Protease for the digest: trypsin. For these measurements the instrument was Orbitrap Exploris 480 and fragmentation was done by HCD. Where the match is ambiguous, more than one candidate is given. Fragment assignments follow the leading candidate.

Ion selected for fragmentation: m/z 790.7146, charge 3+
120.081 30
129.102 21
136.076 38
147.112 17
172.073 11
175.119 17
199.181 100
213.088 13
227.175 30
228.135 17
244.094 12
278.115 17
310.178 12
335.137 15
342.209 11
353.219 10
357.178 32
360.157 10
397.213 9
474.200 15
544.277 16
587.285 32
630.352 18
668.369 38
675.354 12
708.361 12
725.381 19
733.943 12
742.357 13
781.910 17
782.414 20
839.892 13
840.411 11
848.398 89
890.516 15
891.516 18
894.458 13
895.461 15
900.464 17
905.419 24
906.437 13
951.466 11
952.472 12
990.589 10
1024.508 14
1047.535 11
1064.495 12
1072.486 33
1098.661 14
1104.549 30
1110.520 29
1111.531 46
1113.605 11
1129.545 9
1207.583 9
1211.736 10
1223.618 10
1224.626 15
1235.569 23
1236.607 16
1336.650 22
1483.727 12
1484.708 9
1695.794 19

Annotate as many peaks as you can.
immonium F (120.081) | y1-H2O (129.102) | immonium Y (136.076) | y1 (147.112) | internal GN (172.073) | a2 (199.181) | internal PD (213.088) | b2 (227.175) | internal NY (278.115) | y2 (310.178) | internal GNY (335.137) | internal PDF (360.157) | y3 (397.213) | internal NPDF (474.200) | y4 (544.277) | b6 (675.354) | y12++ (742.357) | y14-NH3++ (839.892) | y14++ (848.398) | y7 (900.464) | y15++ (905.419) | y8 (1047.535) | y18++ (1072.486) | y9 (1104.549) | y10 (1235.569) | y11 (1336.650) | y12 (1483.727) | y14 (1695.794)

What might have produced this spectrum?
LLGNYNPDFTMGFNNKFSYK
How sure: 99%

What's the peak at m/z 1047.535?
That's y8 at m/z 1047.535, in other words the last 8 residues (FNNKFSYK), charge 1+.

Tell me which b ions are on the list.
b2 and b6.

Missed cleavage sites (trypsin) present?
1, on the C-terminal side of K16.

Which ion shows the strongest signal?
Identity of m/z 199.181: a2 - the first 2 residues (LL), charge 1+, minus CO.